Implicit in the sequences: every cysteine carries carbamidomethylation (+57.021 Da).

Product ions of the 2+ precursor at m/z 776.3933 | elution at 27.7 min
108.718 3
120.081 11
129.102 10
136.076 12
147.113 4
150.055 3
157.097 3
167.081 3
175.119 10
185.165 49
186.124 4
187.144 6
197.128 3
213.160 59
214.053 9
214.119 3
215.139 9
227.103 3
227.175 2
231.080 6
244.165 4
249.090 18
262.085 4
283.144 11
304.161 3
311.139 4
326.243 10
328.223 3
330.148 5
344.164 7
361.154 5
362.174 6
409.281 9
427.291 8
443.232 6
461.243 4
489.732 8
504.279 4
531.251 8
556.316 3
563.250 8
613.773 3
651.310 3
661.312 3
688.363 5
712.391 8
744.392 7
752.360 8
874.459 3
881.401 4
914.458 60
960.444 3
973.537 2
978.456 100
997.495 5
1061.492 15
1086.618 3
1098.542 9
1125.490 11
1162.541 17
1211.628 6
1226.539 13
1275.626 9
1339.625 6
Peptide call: VILTM(ox)PETM(ox)SIER - 0.99
Modified residues: oxidation on M5 and oxidation on M9 | Formula: C65H114N16O23S2 | Explained intensity: 78% | Stretches of unproven order: V1-I2, S10-I11
Assigned peaks: {"y1+": 175.119, "y2+": 304.161, "y4+": 504.279, "y5+": 651.310, "y6+": 752.360, "y7+": 881.401, "y8+": 978.456, "y8++": 489.732, "y9+": 1125.490, "y9++": 563.250, "y10+": 1226.539, "y10++": 613.773, "y11+": 1339.625, "b2+": 213.160, "b3+": 326.243, "b4+": 427.291, "y6-CH4SO+": 688.363, "y8-CH4SO+": 914.458, "y8-H2O+": 960.444, "y9-CH4SO+": 1061.492, "y9-CH4SO++": 531.251, "y10-CH4SO+": 1162.541, "y11-CH4SO+": 1275.626, "y11-H2O++": 661.312, "b4-H2O+": 409.281, "b5-H2O+": 556.316, "a2+": 185.165, "precursor-CH4SO++": 744.392, "int LT-CO": 187.144, "int LT-H2O": 197.128, "int LT": 215.139, "int PE": 227.103, "int IL": 227.175, "int TM(ox)-H2O": 231.080, "int TM(ox)": 249.090, "int ILT": 328.223, "int LTM(ox)-H2O": 344.164, "int LTM(ox)": 362.174}

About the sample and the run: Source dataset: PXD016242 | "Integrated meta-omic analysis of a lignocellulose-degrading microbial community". Sample details: organism: SEM1b microbial consortium (Ruminiclostridium thermocellum, Coprothermobacter proteolyticus, Methanothermobacter thermautotrophicus and others); material: cells from culture; medium: spruce cellulose medium; time: 23 h. Cleaved with trypsin. MS2 spectra: HCD, acquired on Q Exactive.